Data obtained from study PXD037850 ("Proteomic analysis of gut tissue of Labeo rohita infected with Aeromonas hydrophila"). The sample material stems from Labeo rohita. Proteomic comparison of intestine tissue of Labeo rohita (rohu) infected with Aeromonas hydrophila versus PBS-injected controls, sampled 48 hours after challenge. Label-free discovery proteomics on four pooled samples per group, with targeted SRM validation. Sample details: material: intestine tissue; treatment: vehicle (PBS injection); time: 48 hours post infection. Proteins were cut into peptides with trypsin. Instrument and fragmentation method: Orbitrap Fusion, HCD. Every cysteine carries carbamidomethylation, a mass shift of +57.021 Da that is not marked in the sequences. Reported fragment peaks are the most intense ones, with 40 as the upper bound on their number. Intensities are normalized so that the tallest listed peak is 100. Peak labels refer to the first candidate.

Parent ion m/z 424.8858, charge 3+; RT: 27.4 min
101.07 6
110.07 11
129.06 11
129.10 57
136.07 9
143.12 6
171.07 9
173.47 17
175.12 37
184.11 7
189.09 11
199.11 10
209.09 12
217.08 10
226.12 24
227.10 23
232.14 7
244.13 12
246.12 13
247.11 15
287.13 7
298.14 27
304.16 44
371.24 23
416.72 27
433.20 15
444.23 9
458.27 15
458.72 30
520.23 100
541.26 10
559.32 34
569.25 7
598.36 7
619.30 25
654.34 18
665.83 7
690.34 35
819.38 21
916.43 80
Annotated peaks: 175.12 y1, 304.16 y2, 433.20 y3, 520.23 y4, 619.30 y5, 690.34 y6, 819.38 y7, 916.43 y8, 458.72 y8^2, 654.34 b6, 287.13 y2-17, 189.09 internal SE-28, 199.11 internal PE-28, 209.09 internal PE-18, 217.08 internal SE, 227.10 internal PE, 244.13 internal DK, 298.14 internal PEA
Sequences that fit:
1) IDKPEAVSEER (confidence 99%)
PTMs: none | Formula: C53H89N15O21 | Monoisotopic mass: 1271.6357 Da | Mass error: -0.1 ppm | Observed mass: 1271.636 Da